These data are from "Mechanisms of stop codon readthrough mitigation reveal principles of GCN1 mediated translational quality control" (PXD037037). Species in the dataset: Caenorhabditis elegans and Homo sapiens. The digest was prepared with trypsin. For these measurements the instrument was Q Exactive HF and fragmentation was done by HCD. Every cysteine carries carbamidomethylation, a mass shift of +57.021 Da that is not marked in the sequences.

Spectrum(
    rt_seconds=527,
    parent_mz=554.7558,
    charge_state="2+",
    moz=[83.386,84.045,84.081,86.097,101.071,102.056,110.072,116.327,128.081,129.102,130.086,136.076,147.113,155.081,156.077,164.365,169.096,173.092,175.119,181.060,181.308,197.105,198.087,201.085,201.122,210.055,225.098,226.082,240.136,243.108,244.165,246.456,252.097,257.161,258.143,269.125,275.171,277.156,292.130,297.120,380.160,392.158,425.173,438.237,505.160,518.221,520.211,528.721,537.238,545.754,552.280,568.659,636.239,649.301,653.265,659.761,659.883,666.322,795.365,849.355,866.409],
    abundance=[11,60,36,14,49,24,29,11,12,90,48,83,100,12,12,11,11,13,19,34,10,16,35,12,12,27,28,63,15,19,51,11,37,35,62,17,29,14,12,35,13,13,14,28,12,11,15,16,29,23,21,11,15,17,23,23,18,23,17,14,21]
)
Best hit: QNAENNYQK
How sure: 99%
Competing matches: none
PTMs: none; Formula: C45H69N15O18; Monoisotopic mass: 1107.4945 Da; Observed mass: 1107.497 Da
Fragment assignments: 84.045 -> immonium E-H2O, 84.081 -> immonium K-NH3, 101.071 -> a1, 102.056 -> immonium E, 129.102 -> y1-H2O, 130.086 -> y1-NH3, 136.076 -> immonium Y, 147.113 -> y1, 225.098 -> b2-H2O, 226.082 -> b2-NH3, 243.108 -> b2, 257.161 -> y2-H2O, 258.143 -> y2-NH3, 275.171 -> y2, 292.130 -> int YQ, 297.120 -> b3-NH3, 392.158 -> int NNY, 425.173 -> b4-H2O, 438.237 -> y3, 545.754 -> parent-H2O++, 552.280 -> y4, 649.301 -> y5-NH3, 653.265 -> b6-H2O, 666.322 -> y5, 795.365 -> y6, 866.409 -> y7